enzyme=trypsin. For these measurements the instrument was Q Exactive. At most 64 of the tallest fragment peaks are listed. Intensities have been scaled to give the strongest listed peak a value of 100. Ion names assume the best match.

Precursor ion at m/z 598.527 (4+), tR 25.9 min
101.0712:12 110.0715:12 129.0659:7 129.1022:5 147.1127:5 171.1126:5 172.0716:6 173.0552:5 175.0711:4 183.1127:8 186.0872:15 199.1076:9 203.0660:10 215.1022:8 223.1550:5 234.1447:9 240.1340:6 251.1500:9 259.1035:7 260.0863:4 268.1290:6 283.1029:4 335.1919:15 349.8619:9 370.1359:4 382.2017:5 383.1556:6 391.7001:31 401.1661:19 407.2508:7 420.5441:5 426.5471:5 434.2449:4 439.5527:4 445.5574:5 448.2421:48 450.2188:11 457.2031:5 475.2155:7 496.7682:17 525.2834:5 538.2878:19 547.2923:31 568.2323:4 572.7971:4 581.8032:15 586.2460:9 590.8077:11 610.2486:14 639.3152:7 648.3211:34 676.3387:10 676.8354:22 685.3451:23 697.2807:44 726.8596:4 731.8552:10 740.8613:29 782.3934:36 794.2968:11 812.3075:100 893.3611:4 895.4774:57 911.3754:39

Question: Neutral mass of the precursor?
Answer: 2390.079 Da, from (m/z − 1.00728) × 4.

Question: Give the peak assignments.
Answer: 147.11 (y(1)), 234.14 (y(2)), 335.19 (y(3)), 450.22 (y(4)), 610.25 (y(5)), 697.28 (y(6)), 812.31 (y(7)), 911.38 (y(8)), 251.15 (b(2)), 407.25 (b(3)), 782.39 (b(6)), 391.70 (b(6)++), 895.48 (b(7)), 448.24 (b(7)++), 496.77 (b(8)++), 547.29 (b(9)++), 590.81 (b(10)++), 648.32 (b(11)++), 676.84 (b(12)++), 740.86 (b(13)++), 129.10 (y(1)-H2O), 794.30 (y(7)-H2O), 893.36 (y(8)-H2O), 538.29 (b(9)-H2O++), 581.80 (b(10)-H2O++), 639.32 (b(11)-H2O++), 731.86 (b(13)-H2O++), 223.16 (a(2)), 171.11 (int. PT-CO), 173.06 (int. N(+0.98)G), 175.07 (int. SN(+0.98)-CO), 186.09 (int. GQ), 199.11 (int. PT), 203.07 (int. SN(+0.98)), 215.10 (int. VD), 260.09 (int. SN(+0.98)G), 401.17 (int. PTSN(+0.98)), 586.25 (int. PTSN(+0.98)GQ), 101.07 (imm Q), 110.07 (imm H)

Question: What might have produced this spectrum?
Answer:
  HLRPYDIPTSN(+0.98)GQVDSC(+57.02)DTSK [0.99]

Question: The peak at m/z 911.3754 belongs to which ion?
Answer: The peak at m/z 911.3754 is the ion y(8), which here means the last 8 residues (VDSCDTSK), charge 1+.

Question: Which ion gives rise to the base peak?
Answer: m/z 812.3075 is y(7): the last 7 residues (DSCDTSK), charge 1+.

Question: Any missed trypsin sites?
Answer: None.